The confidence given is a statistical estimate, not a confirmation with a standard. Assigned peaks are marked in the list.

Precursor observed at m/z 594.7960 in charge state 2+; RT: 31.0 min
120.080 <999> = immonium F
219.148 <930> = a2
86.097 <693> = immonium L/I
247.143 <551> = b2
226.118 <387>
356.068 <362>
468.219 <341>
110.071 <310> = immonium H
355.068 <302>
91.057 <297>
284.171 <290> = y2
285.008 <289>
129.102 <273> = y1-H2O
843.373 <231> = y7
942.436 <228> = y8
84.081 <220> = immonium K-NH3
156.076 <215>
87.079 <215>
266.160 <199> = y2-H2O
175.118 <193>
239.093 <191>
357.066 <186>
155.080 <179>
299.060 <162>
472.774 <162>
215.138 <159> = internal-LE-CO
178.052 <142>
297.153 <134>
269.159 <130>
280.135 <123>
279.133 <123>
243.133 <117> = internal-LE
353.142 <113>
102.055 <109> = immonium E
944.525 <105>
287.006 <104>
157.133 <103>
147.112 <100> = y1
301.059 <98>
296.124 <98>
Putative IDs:
1. VFVDSDLEHK	fairly confident, 90%
Formula: C53H81N13O18 | Bonds covered: 4 of 9 | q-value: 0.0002 | Species: Nitrospira moscoviensis | Order not fixed by the main ion series: V1-F2, D4-E8

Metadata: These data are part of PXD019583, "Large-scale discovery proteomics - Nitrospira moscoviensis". Sample species: Nitrospira moscoviensis. Sample details: run type: fraction series; strain: M-1; genome: NZ_CP011801.1; material: cells; medium: NOB mineral salts medium with nitrite; setting: membrane bioreactor, steady state; extract: soluble protein fraction, high pH reversed-phase fractionated; fraction: high pH fraction 2. The digestion used trypsin. The spectra were recorded on Q Exactive.